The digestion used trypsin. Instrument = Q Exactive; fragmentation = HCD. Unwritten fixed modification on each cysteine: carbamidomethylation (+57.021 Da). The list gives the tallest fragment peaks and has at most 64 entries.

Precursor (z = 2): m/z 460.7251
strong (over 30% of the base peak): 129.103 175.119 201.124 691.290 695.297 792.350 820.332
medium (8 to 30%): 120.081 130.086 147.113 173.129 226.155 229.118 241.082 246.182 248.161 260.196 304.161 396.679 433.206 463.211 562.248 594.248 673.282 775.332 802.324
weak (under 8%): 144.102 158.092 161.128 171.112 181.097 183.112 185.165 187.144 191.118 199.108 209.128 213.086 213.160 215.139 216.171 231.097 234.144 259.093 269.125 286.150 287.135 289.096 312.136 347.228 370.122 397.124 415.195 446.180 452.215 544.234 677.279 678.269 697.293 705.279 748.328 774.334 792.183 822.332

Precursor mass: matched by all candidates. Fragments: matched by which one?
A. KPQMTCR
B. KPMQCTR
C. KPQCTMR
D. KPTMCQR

D = KPTMCQR.

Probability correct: 99%
Fragment matches: 175.12 y1; 463.21 y3; 594.25 y4; 695.30 y5; 792.35 y6; 396.68 y6++; 226.16 b2; 158.09 y1-NH3; 286.15 y2-NH3; 446.18 y3-NH3; 678.27 y5-NH3; 774.33 y6-H2O; 209.13 b2-NH3; 452.22 p-NH3++